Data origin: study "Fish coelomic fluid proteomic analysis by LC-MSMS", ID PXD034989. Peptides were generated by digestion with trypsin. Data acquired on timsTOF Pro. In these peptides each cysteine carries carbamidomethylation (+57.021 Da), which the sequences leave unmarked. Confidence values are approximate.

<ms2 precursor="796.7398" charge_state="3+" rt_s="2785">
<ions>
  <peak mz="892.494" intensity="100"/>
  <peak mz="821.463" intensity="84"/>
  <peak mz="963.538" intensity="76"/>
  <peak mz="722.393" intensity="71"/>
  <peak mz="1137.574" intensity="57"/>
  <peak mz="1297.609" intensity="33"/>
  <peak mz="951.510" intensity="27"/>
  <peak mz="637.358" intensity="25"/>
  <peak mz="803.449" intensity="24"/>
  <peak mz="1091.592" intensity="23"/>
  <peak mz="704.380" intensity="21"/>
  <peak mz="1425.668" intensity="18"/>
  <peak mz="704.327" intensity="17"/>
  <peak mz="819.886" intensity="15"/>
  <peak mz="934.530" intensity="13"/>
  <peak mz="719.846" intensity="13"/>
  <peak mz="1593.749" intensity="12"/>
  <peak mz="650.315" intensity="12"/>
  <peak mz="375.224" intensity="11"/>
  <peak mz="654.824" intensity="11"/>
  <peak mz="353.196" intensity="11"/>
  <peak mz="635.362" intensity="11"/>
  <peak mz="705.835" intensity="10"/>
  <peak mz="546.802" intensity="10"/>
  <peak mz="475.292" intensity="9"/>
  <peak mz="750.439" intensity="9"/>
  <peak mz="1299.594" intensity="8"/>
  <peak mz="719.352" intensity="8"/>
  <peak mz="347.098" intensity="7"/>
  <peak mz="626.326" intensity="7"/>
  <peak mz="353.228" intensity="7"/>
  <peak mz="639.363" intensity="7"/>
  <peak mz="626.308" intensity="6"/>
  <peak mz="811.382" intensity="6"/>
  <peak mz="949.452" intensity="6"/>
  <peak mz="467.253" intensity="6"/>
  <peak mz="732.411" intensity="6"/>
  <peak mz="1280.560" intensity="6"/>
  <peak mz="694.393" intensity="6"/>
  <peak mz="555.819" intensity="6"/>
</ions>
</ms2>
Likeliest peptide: RPVPANSVAAQCGENSIYVEVK (confidence 0.99)
PTMs: only the fixed ones
Molecular formula: C102H166N30O34S
Calculated mass: 2387.1903 Da
Bond coverage: 13 of 21
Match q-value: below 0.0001
Precursor neutral mass: 2387.198 Da
What each peak is: b3 at 353.228, y3 at 375.224, y8-H2O++ at 467.253, b12++ at 626.326, b6 at 635.362, y5 at 637.358, b13++ at 654.824, y12-H2O++ at 704.327, b7-H2O at 704.380, b14++ at 719.352, b7 at 722.393, y6 at 750.439, b8-H2O at 803.449, b16-NH3++ at 811.382, b16++ at 819.886, b8 at 821.463, b9 at 892.494, b18-NH3++ at 949.452, y8 at 951.510, b10 at 963.538, b11 at 1091.592, y10 at 1137.574, y11 at 1297.609, y12 at 1425.668